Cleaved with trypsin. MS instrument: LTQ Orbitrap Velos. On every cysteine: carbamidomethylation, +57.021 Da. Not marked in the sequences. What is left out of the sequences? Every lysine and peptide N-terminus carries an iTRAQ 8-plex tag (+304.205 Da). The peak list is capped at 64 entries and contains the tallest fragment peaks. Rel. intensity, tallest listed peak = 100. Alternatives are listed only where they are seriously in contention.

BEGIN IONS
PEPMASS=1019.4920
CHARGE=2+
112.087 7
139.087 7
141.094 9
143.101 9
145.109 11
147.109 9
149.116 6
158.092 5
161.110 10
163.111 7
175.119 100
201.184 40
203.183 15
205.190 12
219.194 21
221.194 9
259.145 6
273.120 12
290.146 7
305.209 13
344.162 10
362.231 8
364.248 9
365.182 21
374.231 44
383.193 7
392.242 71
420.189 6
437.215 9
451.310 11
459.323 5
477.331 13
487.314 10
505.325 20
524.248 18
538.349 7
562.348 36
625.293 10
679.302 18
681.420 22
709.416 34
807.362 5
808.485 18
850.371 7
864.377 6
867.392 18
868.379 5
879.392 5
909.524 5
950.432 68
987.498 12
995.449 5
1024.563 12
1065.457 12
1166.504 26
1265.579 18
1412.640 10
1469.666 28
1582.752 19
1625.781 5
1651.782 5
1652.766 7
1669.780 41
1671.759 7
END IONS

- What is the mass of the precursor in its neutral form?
  That works out to 2036.969 Da: (m/z − 1.00728) × 2.

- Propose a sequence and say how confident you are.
  SLGFVTDM[Oxidation]NQTSFDR (confidence 0.99)

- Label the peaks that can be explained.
  175.119 -> y1; 392.242 -> b1; 950.432 -> y8-CH4SO; 562.348 -> b3; 709.416 -> b4; 1469.666 -> y13-CH4SO; 1166.504 -> y10-CH4SO; 681.420 -> a4; 505.325 -> b2; 1582.752 -> y14-CH4SO; 867.392 -> y7; 524.248 -> y4; 1265.579 -> y11-CH4SO; 808.485 -> b5; 477.331 -> a2; 1024.563 -> b7; 1065.457 -> y9-CH4SO; 273.120 -> y2-NH3; 987.498 -> prec-CH4SO 2+; 625.293 -> y5; 1412.640 -> y12-CH4SO; 487.314 -> b2-H2O; 364.248 -> a1; 437.215 -> y3; 850.371 -> y7-NH3; 290.146 -> y2; 112.087 -> immonium R-NH3; 420.189 -> y3-NH3; 158.092 -> y1-NH3; 909.524 -> b6

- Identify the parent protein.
  Biotin carboxylase (ACC2, B7GEB5), residues 1363 to 1377.

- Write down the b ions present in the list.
  b1, b2, b3, b4, b5, b6 and b7.